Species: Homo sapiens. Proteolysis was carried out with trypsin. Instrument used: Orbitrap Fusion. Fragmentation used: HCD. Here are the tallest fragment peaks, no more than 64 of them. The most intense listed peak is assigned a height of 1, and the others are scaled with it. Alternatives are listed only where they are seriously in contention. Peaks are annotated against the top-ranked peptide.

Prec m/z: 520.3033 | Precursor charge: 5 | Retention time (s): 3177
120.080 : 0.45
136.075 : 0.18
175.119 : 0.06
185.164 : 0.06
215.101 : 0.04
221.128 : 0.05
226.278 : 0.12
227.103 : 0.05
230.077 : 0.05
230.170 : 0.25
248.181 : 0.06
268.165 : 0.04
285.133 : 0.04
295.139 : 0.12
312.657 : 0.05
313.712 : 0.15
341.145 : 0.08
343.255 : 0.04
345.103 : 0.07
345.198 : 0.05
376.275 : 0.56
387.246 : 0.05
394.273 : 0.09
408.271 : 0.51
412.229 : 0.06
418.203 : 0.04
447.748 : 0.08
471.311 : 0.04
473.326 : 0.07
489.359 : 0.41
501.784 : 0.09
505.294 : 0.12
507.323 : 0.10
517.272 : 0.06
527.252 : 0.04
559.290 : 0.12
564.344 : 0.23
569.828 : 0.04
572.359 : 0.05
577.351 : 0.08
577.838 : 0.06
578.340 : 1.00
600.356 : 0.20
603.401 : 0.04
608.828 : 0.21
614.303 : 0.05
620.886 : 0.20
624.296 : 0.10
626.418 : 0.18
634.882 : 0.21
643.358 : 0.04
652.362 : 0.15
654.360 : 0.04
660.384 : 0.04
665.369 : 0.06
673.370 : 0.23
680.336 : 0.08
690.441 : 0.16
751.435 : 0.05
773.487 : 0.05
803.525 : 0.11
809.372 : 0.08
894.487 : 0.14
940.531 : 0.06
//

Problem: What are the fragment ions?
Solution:
m/z 120.08: F immonium
m/z 215.10: int. VD
m/z 227.10: int. PE
m/z 230.08: int. DN
m/z 230.17: cleaved tag
m/z 285.13: int. FH
m/z 313.71: y3++
m/z 341.15: int. PEN
m/z 345.10: int. DND
m/z 345.20: b1
m/z 376.28: y1
m/z 387.25: y4++
m/z 408.27: b3++
m/z 489.36: y2
m/z 501.78: y6++
m/z 559.29: y7++
m/z 569.83: b6-NH3++
m/z 578.34: b6++
m/z 608.83: y8++
m/z 626.42: y3
m/z 634.88: b7++
m/z 665.37: y9++
m/z 773.49: y4

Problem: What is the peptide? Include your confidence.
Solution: [TMT6plex]-DLK[TMT6plex]PENILVDNDFHIK[TMT6plex] 99%